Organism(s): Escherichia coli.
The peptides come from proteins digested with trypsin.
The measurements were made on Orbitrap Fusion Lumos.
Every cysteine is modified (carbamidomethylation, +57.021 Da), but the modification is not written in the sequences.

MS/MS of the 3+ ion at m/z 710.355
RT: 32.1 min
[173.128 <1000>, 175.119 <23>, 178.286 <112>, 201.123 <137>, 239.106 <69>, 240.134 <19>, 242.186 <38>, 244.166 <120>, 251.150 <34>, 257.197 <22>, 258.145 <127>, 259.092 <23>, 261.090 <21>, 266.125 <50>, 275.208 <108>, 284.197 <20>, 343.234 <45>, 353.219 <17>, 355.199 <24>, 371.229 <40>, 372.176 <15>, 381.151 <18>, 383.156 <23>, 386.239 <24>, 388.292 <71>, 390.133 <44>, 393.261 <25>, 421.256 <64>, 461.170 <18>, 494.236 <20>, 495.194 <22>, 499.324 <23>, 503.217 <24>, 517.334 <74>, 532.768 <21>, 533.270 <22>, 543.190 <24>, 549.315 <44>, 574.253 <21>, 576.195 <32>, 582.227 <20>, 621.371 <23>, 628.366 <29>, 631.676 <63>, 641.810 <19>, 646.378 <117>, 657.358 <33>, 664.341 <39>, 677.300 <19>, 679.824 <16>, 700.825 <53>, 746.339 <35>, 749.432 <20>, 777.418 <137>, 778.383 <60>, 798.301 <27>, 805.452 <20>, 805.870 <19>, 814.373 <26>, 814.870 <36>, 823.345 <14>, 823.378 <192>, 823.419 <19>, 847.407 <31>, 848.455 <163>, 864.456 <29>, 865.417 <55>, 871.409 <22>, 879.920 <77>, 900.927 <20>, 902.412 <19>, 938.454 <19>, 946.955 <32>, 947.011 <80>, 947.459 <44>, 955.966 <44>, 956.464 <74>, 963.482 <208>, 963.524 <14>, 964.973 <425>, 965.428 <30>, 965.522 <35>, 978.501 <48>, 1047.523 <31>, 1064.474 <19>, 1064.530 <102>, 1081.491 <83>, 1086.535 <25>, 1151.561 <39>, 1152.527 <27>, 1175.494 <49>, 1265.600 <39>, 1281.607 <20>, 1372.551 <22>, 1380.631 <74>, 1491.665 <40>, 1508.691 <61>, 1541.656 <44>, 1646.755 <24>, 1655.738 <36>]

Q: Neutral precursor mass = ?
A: Taking the proton mass 1.00728 off the m/z and then multiplying by 3 gives 2128.043 Da.

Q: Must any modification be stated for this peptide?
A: No, none.

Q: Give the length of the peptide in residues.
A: A total of 19 residues.

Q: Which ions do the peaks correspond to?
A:
275.21,y2
388.29,y3
517.33,y4
646.38,y5
777.42,y6
848.46,y7
963.48,y8
1064.53,y9
532.77,y9^2+
1151.56,y10
1265.60,y11
1380.63,y12
1508.69,y13
823.38,y14^2+
879.92,y15^2+
964.97,y17^2+
201.12,b2
258.15,b3
371.23,b4
621.37,b6
749.43,b7
864.46,b8
978.50,b9
533.27,b10^2+
1281.61,b12
257.20,y2-H2O
499.32,y4-H2O
628.37,y5-H2O
1491.67,y13-NH3
746.34,y13-NH3^2+
814.37,y14-H2O^2+
814.87,y14-NH3^2+
871.41,y15-NH3^2+
955.97,y17-H2O^2+
956.46,y17-NH3^2+
240.13,b3-H2O
353.22,b4-H2O
1047.52,b10-H2O
173.13,a2
343.23,a4
242.19,int IK
251.15,int IH
259.09,int EE
261.09,int ME
266.13,int HQ
284.20,int IGL
372.18,int EEI
381.15,int HQD
390.13,int MEE
421.26,int GLIH
461.17,int AMEE
494.24,int IHQD
495.19,int HQDN
503.22,int MEEI

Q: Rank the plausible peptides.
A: SIGLIHQDNSTDAMEEIKK - 0.99